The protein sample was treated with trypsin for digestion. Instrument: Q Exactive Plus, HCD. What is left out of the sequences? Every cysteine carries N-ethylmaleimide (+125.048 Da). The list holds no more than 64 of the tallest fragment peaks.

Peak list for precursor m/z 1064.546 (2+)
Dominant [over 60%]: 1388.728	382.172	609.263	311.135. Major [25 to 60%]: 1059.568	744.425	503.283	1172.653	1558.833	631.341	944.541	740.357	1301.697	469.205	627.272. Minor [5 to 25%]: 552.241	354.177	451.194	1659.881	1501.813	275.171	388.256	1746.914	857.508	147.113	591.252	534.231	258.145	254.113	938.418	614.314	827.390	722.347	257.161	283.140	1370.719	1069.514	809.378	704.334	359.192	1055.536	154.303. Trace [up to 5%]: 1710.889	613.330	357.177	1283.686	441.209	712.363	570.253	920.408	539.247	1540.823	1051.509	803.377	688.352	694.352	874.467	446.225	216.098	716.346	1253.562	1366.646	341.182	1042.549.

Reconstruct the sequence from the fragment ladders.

A neutral mass of 2127.077 Da follows from the precursor at m/z 1064.546 with charge 2+.

The y-ion series, read from the C-terminus, with a start of 19.018 (water plus a proton):
y1 147.113: +128.095 = K
y2 275.171: +128.058 = Q
y3 388.256: +113.085 = L/I
y4 503.283: +115.027 = D
y5 631.341: +128.058 = Q
y6 744.425: +113.084 = L/I
y7 857.508: +113.083 = L/I
y8 944.541: +87.033 = S
y9 1059.568: +115.027 = D
y10 1172.653: +113.085 = L/I
y11 1301.697: +129.044 = E
y12 1388.728: +87.031 = S
y13 1501.813: +113.085 = L/I
y14 1558.833: +57.020 = G
y15 1659.881: +101.048 = T
y16 1746.914: +87.033 = S
Difference between MH+ and the last y ion: 381.17 = residues not identified by this step

b ladder (N-terminus first), start = proton (1.007):
b ion 254.113: +253.106 = residues not identified by this step
b ion 311.135: +57.022 = G
b ion 382.172: +71.037 = A
b ion 469.205: +87.033 = S
b ion 570.253: +101.048 = T
b ion 627.272: +57.019 = G
b ion 740.357: +113.085 = L/I
b ion 827.390: +87.033 = S
b ion 1069.514: +242.124 = maybe E + L/I, or K + N; order not shown

That gives [gap 253.106]GASTGLSELDSLLQDLQK; these steps do not settle the rest. L = Leu or Ile.

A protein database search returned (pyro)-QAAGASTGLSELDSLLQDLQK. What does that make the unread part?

(pyro)-QAA weighs 253.106, for the gap of 253.106.
Peptide mass: 2127.070 Da (calculated).

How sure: near certain
Ions assigned: 147.113 -> y1; 275.171 -> y2; 388.256 -> y3; 503.283 -> y4; 631.341 -> y5; 744.425 -> y6; 857.508 -> y7; 944.541 -> y8; 1059.568 -> y9; 1172.653 -> y10; 1301.697 -> y11; 1388.728 -> y12; 1501.813 -> y13; 1558.833 -> y14; 1659.881 -> y15; 1746.914 -> y16; 254.113 -> b3; 311.135 -> b4; 382.172 -> b5; 469.205 -> b6; 570.253 -> b7; 627.272 -> b8; 740.357 -> b9; 827.390 -> b10; 1069.514 -> b12; 257.161 -> y2-H2O; 258.145 -> y2-NH3; 613.330 -> y5-H2O; 614.314 -> y5-NH3; 1042.549 -> y9-NH3; 1283.686 -> y11-H2O; 1370.719 -> y12-H2O; 1540.823 -> y14-H2O; 451.194 -> b6-H2O; 552.241 -> b7-H2O; 609.263 -> b8-H2O; 722.347 -> b9-H2O; 809.378 -> b10-H2O; 938.418 -> b11-H2O; 1051.509 -> b12-H2O; 1253.562 -> b14-H2O; 1366.646 -> b15-H2O; 283.140 -> a4; 354.177 -> a5; 441.209 -> a6; 712.363 -> a9; 1055.536 -> prec-H2O^2; 216.098 -> int. GAS; 357.177 -> int. LQD; 359.192 -> int. STGL